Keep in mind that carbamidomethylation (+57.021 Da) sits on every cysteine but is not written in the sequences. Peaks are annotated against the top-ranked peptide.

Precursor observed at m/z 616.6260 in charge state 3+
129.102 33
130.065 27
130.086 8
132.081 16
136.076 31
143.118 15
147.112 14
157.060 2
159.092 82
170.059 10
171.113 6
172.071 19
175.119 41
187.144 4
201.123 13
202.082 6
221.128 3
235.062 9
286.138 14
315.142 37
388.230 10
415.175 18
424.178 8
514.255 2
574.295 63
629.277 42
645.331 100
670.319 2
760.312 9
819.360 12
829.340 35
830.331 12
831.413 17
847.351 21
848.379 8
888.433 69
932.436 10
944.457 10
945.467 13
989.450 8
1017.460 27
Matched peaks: y1+ (175.119), y5+ (574.295), y6+ (645.331), y7+ (831.413), y8+ (888.433), b4+ (514.255), b5+ (629.277), b5++ (315.142), b6+ (760.312), b7+ (847.351), b7++ (424.178), b9+ (1017.460), b7-H2O+ (829.340), b7-NH3+ (830.331), b7-H2O++ (415.175), a7+ (819.360), internal LG-CO (143.118), internal LG (171.113), internal GN (172.071), internal SL (201.123), imm Y (136.076), imm W (159.092)
Rank 1: HRGYDMSLGWAGNVER
P(correct): 99%
Calculated mass: 1846.8533 Da | Mass error: +1.6 ppm | Matched intensity: 77% | Bond coverage: 9 of 15 | Protein match: Protein PLANT CADMIUM RESISTANCE 2 (PCR2, Q9LQU4) | Location: 117-132 | Species: Arabidopsis thaliana | Neutral mass: 1846.856 Da | Order not fixed by the main ion series: H1-Y4, G12-E15

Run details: The biological material was derived from Arabidopsis thaliana. Sample conditions: strain: Col-0; material: roots; treatment: naphthyl acetic acid; dose: 5 µM; time: 3 days after treatment (17 days growth); medium: 0.3x Murashige and Skoog, 1% sucrose, liquid; extract: anti-GFP co-immunoprecipitation of crosslinked microsomes. The digest was prepared with trypsin. These spectra were measured on Q Exactive.